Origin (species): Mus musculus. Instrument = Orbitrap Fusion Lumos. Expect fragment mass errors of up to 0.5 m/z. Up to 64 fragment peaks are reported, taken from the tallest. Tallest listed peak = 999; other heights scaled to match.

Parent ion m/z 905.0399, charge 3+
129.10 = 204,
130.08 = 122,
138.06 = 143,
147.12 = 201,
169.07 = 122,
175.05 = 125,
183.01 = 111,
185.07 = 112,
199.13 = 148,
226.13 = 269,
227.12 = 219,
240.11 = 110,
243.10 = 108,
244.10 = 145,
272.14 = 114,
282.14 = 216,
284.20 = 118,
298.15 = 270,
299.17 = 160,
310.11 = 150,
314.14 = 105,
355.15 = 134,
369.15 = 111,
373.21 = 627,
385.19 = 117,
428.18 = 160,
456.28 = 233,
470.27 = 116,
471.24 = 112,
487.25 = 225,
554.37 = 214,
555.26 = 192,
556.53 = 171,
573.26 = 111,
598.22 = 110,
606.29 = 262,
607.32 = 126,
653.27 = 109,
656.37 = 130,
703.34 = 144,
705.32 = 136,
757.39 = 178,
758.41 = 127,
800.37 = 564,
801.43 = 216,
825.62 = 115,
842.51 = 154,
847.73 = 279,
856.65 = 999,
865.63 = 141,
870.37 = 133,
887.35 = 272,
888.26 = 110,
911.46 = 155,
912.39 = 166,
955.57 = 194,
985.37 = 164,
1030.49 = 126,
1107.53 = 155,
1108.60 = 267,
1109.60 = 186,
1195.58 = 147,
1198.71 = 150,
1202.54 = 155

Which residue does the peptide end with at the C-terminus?
K = lysine.

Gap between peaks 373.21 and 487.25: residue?
Here the gap is 114.04, a match for asparagine (N) with its residue mass of 114.04.

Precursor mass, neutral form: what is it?
(m/z − 1.00728) × 3 = 2712.098 Da.

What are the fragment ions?
147.12: y1; 373.21: y3; 487.25: y4; 244.10: y4²⁺; 703.34: y6; 800.37: y7; 1030.49: y9; 1202.54: y11; 985.37: b9; 842.51: b16²⁺; 129.10: y1-H2O; 355.15: y3-H2O; 470.27: y4-NH3; 911.46: y8-H2O; 912.39: y8-NH3; 282.14: b3-H3PO4; 887.35: b9-H3PO4; 573.26: b6-H3PO4 or y10²⁺; 856.65: y16-NH3²⁺ or b24³⁺; 801.43: y7 isotope; 888.26: b9-H3PO4 isotope

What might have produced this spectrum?
1) S(+79.97)PDPGHANEPQMGLGDTEPSENPEK [99%]

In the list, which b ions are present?
b9 and b16.

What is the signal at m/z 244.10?
m/z 244.10 is assigned as y4²⁺, that is, the last 4 residues (NPEK), charge 2+.

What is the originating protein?
R3H and coiled-coil domain-containing protein 1 (R3hcc1, Q8BSI6), residues 196 to 220.